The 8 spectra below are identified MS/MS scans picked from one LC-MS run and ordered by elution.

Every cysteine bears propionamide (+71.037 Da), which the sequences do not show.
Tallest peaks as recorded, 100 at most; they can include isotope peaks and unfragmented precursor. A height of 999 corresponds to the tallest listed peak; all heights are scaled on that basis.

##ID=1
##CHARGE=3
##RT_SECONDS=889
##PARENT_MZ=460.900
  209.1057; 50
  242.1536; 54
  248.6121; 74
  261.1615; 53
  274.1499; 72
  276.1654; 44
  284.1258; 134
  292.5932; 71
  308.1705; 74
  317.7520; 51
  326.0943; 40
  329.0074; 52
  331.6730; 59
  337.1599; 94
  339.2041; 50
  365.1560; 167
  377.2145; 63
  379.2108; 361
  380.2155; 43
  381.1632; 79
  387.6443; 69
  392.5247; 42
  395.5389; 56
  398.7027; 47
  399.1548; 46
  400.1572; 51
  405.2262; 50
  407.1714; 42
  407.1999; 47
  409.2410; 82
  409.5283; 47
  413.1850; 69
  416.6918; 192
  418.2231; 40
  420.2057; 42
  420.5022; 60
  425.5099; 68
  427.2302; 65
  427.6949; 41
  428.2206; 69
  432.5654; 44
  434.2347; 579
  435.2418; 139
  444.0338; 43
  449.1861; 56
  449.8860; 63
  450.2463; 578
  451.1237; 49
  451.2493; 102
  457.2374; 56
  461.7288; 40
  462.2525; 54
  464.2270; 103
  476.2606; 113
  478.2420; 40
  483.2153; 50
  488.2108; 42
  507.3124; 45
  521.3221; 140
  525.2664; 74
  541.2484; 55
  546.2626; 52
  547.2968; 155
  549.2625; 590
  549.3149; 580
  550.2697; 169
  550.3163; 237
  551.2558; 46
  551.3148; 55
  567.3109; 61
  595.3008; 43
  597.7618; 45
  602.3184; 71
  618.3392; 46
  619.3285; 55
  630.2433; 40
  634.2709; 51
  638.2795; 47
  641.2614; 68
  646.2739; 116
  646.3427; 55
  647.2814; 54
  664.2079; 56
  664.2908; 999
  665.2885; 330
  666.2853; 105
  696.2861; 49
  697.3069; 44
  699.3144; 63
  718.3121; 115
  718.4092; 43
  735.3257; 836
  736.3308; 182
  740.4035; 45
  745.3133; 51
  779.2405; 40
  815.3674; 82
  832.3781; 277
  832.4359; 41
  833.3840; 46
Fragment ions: 664.2908 y6, 735.3257 y7, 549.2625 y5, 549.3149 b5, 434.2347 y4, 450.2463 b4, 379.2108 b3, 665.2885 y6 isotope, 832.3781 y8, 550.3163 b5 isotope, 416.6918 y8++, 736.3308 y7 isotope, 550.2697 y5 isotope, 521.3221 a5, 435.2418 y4 isotope, 284.1258 PAD internal, 646.2739 y6-H2O, 718.3121 y7-NH3, 451.2493 b4 isotope, 337.1599 QHA internal, 308.1705 HAV internal, 377.2145 y3, 551.3148 b5 2nd isotope, 242.1536 b2, 647.2814 y6-H2O isotope, 209.1057 y4-NH3++, 339.2041 AVPA internal, 405.2262 HAVP internal, 833.3840 y8 isotope, 276.1654 y2, 380.2155 b3 isotope, 832.4359 b8
Hits:
  LQHAVPADDGTTR (firm, 99%)

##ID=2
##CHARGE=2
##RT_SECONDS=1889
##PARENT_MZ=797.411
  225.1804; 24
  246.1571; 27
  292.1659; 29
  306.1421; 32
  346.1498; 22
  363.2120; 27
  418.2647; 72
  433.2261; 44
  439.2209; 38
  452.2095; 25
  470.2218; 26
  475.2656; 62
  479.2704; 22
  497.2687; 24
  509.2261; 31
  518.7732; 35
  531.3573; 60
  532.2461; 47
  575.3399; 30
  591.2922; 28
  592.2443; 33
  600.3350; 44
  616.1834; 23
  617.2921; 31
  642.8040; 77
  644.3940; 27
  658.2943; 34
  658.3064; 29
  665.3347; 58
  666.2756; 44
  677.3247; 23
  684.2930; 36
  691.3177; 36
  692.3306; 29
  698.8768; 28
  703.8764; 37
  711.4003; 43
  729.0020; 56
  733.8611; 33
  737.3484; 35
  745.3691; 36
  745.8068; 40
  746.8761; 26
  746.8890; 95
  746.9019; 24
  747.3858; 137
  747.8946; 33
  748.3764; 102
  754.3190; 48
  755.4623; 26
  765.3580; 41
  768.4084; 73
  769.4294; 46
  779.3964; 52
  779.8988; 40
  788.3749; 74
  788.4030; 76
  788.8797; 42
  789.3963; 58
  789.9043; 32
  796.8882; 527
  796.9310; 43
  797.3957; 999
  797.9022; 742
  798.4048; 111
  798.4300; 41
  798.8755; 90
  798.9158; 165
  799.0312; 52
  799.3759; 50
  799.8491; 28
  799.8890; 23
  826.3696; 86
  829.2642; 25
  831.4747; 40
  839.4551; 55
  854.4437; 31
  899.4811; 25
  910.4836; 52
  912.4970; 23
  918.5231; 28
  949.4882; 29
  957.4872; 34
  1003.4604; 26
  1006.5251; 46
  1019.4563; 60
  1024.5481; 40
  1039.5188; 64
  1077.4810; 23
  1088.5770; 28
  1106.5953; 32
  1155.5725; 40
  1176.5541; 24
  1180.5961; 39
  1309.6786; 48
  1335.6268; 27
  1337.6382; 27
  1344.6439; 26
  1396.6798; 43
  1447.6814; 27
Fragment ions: 747.3858 y14++ isotope, 746.8890 y14++, 788.4030 p-H2O++, 418.2647 y4, 531.3573 y5, 532.2461 b10++, 831.4747 y7, 1106.5953 y10, 617.2921 b12++, 658.3064 b7-H2O, 918.5231 y8, 1088.5770 y10-H2O, 1447.6814 b14, 470.2218 b5-H2O, 1176.5541 b11
Hits:
  TPSTTTSSHYLGTLK (firm, 99%)

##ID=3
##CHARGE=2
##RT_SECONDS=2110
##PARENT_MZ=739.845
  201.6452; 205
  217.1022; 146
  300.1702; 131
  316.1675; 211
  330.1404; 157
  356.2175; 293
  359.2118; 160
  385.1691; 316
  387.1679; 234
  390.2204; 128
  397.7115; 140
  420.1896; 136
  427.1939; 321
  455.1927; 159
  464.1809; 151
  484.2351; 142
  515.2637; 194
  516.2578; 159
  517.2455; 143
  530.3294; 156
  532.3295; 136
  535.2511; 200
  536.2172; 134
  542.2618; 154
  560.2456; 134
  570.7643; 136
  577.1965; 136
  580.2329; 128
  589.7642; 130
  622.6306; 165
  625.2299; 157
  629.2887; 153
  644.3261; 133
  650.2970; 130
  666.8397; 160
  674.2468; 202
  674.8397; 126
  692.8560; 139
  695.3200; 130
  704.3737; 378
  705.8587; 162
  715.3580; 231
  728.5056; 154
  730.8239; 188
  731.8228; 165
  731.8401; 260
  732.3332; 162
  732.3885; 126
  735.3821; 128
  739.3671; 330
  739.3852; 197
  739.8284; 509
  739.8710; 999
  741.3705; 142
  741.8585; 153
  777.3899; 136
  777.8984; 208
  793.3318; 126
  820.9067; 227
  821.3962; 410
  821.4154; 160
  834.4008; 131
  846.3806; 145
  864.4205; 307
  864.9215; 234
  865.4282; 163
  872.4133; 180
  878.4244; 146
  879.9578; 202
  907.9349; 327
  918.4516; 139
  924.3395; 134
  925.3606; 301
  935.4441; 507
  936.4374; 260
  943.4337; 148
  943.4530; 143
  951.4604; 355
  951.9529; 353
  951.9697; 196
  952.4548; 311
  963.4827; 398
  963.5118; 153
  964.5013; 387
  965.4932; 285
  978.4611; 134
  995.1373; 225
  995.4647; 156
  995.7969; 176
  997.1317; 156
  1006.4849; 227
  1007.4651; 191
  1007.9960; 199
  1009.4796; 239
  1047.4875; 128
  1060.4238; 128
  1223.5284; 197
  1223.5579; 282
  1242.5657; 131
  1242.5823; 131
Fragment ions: 935.4441 y7, 704.3737 y5, 1006.4849 y8, 730.8239 p-H2O++, 455.1927 b5-H2O, 530.3294 y4, 878.4244 y6, 695.3200 y12-H2O++
Hits:
  AGQSEAGCCLLER (good, 90%)

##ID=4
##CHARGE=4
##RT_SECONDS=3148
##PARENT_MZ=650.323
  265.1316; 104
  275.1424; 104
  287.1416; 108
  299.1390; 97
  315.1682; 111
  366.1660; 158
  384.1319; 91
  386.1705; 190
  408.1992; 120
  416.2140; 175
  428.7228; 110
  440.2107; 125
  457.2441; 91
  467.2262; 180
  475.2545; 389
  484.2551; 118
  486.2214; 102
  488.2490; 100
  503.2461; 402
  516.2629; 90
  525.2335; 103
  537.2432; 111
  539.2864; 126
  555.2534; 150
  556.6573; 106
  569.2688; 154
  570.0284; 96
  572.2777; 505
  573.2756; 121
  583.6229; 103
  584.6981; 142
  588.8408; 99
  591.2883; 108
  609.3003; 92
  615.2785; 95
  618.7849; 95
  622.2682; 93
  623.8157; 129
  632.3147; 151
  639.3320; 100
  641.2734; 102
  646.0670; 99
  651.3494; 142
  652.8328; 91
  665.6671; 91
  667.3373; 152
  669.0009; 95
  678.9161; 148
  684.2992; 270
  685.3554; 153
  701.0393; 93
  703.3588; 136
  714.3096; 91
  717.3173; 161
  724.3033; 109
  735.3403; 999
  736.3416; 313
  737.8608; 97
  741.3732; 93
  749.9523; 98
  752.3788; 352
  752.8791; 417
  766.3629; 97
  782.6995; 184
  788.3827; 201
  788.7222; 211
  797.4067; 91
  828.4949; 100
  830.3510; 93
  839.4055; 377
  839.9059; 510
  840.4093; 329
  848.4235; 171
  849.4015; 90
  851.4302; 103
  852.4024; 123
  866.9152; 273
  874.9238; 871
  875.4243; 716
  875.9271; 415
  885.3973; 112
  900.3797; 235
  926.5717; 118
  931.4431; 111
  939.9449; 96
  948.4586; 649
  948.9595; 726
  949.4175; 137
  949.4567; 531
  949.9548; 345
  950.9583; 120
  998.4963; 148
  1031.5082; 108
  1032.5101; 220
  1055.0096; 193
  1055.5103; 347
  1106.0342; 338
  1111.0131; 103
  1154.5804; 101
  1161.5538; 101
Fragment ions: 735.3403 y6, 874.9238 y15++, 948.9595 y16++ isotope, 875.4243 y15++ isotope, 948.4586 y16++, 949.4567 y16++ 2nd isotope, 839.9059 y14++ isotope, 572.2777 y5, 752.8791 y13++ isotope, 875.9271 y15++ 2nd isotope, 839.4055 y14++, 752.3788 y13++, 1055.5103 y18++ isotope, 949.9548 y16++ 3rd isotope, 840.4093 y14++ 2nd isotope, 736.3416 y6 isotope, 866.9152 b16-H2O++, 1055.0096 y18++, 416.2140 TTNV internal, 848.4235 y7, 685.3554 b7-H2O, 555.2534 y5-NH3, 703.3588 b7, 573.2756 y5 isotope, 315.1682 TNV internal, 1031.5082 y9-NH3, 583.6229 y15+++, 646.0670 p-NH3++++, 939.9449 y16-NH3++, 665.6671 y17+++, 516.2629 y9-NH3++
Hits:
  SLSTTNVFACSDRPTVIYSSNHK (good, 90%)

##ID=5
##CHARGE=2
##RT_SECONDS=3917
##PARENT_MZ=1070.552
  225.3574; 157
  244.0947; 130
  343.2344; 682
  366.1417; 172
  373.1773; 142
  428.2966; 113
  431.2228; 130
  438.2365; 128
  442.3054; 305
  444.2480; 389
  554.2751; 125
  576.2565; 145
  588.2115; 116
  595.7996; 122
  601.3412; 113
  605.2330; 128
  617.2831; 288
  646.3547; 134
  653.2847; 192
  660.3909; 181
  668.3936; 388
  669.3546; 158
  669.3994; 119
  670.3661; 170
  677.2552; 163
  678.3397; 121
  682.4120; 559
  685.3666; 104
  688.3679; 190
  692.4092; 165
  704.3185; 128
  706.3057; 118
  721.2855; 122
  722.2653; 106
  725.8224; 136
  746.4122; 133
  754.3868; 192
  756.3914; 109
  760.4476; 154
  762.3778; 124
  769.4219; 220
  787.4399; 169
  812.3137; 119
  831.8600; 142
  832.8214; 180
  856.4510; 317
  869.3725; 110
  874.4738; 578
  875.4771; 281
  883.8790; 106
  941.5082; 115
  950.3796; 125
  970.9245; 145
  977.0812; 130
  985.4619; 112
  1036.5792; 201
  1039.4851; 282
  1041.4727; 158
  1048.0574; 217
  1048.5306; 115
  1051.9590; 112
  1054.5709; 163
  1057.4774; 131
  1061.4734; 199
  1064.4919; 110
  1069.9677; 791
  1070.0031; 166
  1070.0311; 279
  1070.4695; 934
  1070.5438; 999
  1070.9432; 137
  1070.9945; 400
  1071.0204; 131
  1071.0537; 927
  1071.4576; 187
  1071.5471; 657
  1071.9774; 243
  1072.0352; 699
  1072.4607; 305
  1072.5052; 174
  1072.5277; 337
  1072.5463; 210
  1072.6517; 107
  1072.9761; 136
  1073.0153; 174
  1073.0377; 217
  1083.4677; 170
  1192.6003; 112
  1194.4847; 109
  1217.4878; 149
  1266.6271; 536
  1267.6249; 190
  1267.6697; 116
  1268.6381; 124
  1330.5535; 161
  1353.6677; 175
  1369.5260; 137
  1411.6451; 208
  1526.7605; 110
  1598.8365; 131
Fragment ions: 343.2344 y3, 874.4738 b8, 1266.6271 y12, 668.3936 y6, 856.4510 b8-H2O, 442.3054 y4, 875.4771 b8 isotope, 769.4219 b7-H2O, 688.3679 b6, 1267.6249 y12 isotope, 1353.6677 y13, 670.3661 b6-H2O, 787.4399 b7, 1054.5709 y10, 1268.6381 y12 2nd isotope, 669.3994 y6 isotope
Hits:
  TLVLSCVSPDNANSPEVPVK (good, 90%)

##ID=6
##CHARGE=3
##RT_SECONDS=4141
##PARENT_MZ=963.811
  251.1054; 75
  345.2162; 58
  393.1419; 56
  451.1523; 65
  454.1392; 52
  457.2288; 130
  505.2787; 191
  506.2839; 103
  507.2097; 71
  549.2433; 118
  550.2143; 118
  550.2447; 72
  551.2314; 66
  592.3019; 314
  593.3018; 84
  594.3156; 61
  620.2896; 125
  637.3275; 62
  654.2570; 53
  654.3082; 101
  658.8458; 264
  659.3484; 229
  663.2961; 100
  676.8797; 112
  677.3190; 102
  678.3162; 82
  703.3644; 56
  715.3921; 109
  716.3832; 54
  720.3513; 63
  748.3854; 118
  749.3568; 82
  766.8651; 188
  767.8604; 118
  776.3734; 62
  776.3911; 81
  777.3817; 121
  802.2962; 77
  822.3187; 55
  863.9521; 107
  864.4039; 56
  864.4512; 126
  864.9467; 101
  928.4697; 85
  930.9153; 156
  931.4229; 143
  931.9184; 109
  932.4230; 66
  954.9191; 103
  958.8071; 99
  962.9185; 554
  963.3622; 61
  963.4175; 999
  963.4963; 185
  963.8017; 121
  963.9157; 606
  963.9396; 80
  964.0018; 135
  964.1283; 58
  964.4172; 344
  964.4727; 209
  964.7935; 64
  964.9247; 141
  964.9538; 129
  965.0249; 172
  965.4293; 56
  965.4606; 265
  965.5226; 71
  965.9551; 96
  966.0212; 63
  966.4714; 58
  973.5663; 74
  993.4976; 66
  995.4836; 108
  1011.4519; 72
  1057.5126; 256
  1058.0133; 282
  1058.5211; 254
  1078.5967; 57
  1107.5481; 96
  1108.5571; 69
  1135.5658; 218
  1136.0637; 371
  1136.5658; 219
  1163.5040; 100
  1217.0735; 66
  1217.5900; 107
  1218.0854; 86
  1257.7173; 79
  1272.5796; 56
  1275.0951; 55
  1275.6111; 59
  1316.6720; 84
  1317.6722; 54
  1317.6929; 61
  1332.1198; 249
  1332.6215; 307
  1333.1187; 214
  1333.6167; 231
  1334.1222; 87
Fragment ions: 1136.0637 y21++ isotope, 1332.6215 y24++ isotope, 1058.0133 y19++ isotope, 658.8458 y12++, 1057.5126 y19++, 1058.5211 y19++ 2nd isotope, 1332.1198 y24++, 1333.6167 y24++ 3rd isotope, 659.3484 y12++ isotope, 1136.5658 y21++ 2nd isotope, 1135.5658 y21++, 1333.1187 y24++ 2nd isotope, 457.2288 b4, 864.4512 y16++ isotope, 620.2896 b5, 963.8017 p+++, 748.3854 a7, 715.3921 y13++, 863.9521 y16++, 677.3190 b6, 864.9467 y16++ 2nd isotope, 1163.5040 b10, 928.4697 y17++, 1316.6720 y12, 678.3162 b6 isotope, 776.3911 b7, 507.2097 IDDY internal, 1217.0735 y22++, 1317.6722 y12 isotope
Hits:
  LIDDYGVEEEPAELPEGTSLTVDNKR (good, 90%)

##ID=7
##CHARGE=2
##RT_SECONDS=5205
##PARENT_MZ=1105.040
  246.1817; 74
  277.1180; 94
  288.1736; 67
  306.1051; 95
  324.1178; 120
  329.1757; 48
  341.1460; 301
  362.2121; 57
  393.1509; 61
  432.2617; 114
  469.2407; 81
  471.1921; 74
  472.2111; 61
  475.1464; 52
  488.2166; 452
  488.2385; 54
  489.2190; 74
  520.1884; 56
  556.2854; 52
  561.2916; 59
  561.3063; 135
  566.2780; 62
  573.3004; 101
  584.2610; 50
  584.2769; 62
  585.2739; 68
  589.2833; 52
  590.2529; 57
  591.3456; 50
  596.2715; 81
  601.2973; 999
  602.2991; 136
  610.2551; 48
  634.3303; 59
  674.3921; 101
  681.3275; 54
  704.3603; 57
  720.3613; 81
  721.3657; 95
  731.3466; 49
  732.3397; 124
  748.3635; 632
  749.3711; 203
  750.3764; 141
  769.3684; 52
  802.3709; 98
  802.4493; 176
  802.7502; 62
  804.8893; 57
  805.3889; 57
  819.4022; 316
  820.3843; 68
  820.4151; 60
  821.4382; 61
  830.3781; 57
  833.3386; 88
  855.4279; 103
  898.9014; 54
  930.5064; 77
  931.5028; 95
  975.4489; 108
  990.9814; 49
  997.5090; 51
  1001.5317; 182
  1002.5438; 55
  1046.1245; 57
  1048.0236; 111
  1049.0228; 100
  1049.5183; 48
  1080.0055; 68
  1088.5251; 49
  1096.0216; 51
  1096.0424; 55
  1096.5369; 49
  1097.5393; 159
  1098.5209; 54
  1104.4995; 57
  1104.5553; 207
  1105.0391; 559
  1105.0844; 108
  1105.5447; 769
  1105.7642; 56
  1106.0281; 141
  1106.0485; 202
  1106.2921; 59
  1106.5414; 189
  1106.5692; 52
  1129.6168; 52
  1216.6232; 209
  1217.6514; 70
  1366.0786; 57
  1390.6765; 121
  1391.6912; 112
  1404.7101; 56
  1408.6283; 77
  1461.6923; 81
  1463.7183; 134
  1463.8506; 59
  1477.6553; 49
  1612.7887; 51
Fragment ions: 601.2973 b5, 1105.5447 p++ isotope, 748.3635 b6, 1105.0391 p++, 488.2166 b4, 819.4022 b7, 341.1460 b3, 1216.6232 y10, 749.3711 b6 isotope, 1106.0485 p++ 2nd isotope, 1106.5414 p++ 3rd isotope, 1001.5317 y8, 802.4493 y6, 750.3764 b6 2nd isotope, 602.2991 b5 isotope, 561.3063 y4, 1390.6765 y11, 324.1178 b3-NH3, 432.2617 y3, 1391.6912 y11 isotope, 1048.0236 y17++, 975.4489 b8-H2O, 573.3004 a5, 674.3921 y5, 802.3709 b7-NH3, 277.1180 EF internal, 1461.6923 y12, 930.5064 y7, 246.1817 y2, 489.2190 b4 isotope, 471.1921 b4-NH3, 584.2769 b5-NH3, 804.8893 y13++, 805.3889 y13++ isotope, 1002.5438 y8 isotope, 1096.0424 p-H2O++, 1129.6168 y9, 731.3466 b6-NH3, 990.9814 y16-NH3++, 1096.5369 p-H2O++ isotope
Hits:
  NPEFIFACSQAQQLEWVK (firm, 99%)

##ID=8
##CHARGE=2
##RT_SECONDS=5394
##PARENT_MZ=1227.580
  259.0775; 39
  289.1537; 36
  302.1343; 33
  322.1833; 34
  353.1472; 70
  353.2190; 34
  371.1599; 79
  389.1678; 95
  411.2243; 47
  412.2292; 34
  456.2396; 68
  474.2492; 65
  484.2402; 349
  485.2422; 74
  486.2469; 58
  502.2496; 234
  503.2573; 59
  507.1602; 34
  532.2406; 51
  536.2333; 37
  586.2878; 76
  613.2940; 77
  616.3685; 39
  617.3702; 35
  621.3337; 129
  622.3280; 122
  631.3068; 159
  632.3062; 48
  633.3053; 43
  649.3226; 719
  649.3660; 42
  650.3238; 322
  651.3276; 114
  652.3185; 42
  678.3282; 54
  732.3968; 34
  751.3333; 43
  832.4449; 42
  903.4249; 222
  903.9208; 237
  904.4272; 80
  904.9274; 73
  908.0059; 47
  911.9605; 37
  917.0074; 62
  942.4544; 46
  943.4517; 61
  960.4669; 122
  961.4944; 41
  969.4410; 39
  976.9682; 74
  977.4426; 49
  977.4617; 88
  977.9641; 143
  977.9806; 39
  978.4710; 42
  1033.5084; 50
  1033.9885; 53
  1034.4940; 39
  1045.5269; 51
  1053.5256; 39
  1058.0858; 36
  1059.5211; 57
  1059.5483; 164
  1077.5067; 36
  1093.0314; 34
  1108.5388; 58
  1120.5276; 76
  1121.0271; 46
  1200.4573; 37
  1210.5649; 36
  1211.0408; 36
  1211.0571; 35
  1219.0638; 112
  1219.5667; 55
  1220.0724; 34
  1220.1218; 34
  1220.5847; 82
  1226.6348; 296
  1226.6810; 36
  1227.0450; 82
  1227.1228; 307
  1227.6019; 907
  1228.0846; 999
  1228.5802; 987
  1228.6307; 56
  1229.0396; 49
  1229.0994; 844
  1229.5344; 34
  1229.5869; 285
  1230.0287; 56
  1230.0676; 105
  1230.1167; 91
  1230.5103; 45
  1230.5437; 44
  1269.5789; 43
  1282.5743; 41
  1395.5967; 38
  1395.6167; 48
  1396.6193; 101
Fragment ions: 649.3226 b6, 484.2402 b5-H2O, 650.3238 b6 isotope, 903.9208 y15++ isotope, 502.2496 b5, 903.4249 y15++, 1059.5483 b10, 631.3068 b6-H2O, 977.9641 y16++ 2nd isotope, 960.4669 b9, 651.3276 b6 2nd isotope, 1219.0638 p-NH3++, 389.1678 b4, 977.4617 y16++ isotope, 1220.5847 p-NH3++ 3rd isotope, 904.4272 y15++ 2nd isotope, 371.1599 b4-H2O, 1120.5276 y19++, 976.9682 y16++, 485.2422 b5-H2O isotope, 904.9274 y15++ 3rd isotope, 503.2573 b5 isotope, 1219.5667 p-NH3++ isotope, 1033.5084 y17++, 632.3062 b6-H2O isotope, 1395.6167 y11, 411.2243 PDVV internal, 942.4544 b9-H2O, 1121.0271 y19++ isotope, 978.4710 y16++ 3rd isotope, 832.4449 y7, 616.3685 y5, 1220.0724 p-NH3++ 2nd isotope, 302.1343 b3
Hits:
  DVSSLFPDVVNCM(+15.99)QTDNLELK (firm, 99%)

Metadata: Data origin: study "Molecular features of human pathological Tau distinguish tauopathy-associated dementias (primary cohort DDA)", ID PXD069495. In terms of species, the sample is from Homo sapiens. The sample: material: cerebral cortex; clinical group: chronic traumatic encephalopathy; extract: sarkosyl-insoluble fraction. Peptides were produced with trypsin as the protease. Acquired on timsTOF Pro.